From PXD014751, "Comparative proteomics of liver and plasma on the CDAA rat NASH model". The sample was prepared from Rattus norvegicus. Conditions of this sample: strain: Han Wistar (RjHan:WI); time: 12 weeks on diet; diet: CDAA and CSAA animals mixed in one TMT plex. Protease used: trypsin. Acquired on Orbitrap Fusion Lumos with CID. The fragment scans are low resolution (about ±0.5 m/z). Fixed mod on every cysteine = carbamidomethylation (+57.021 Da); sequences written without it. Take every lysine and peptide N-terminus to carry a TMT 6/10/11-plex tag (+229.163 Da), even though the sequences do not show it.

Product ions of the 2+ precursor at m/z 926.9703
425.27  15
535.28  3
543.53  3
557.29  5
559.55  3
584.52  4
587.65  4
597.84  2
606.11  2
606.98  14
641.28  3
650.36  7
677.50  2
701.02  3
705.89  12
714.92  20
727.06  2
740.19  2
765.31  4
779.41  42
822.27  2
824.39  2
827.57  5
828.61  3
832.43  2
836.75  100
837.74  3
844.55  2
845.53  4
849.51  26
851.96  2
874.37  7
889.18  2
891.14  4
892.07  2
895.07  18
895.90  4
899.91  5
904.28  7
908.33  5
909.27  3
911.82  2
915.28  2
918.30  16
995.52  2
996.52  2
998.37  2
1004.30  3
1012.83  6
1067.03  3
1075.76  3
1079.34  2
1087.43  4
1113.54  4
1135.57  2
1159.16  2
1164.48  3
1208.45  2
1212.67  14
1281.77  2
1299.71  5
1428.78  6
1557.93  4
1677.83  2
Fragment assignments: 425.27: y3 +ENY | 641.28: y5 +SE | 849.51: b3 +KFD | 1113.54: b5 +YT | 1212.67: b6 +V | 606.98: b6++ | 1299.71: b7 +S | 1428.78: b8 +E | 714.92: b8++ | 1557.93: b9 +E | 779.41: b9++ | 836.75: b10++ +N | 824.39: y7-NH3 | 832.43: b3-NH3 | 995.52: b4-NH3 | 1281.77: b7-H2O | 705.89: b8-H2O++ | 559.55: a1 | 918.30: parent-H2O++
Top candidate: KFDYTVSEENY [0.99]
Modified residues: only the fixed ones | Chemical formula: C79[13C]8H127N15[15N]2O27 | Theoretical neutral mass: 1851.9296 Da | Error: -1.9 ppm | Share of listed intensity explained: 64% | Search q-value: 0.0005 | Species: Rattus norvegicus | Order taken from the database: K1-D3, Y4-T5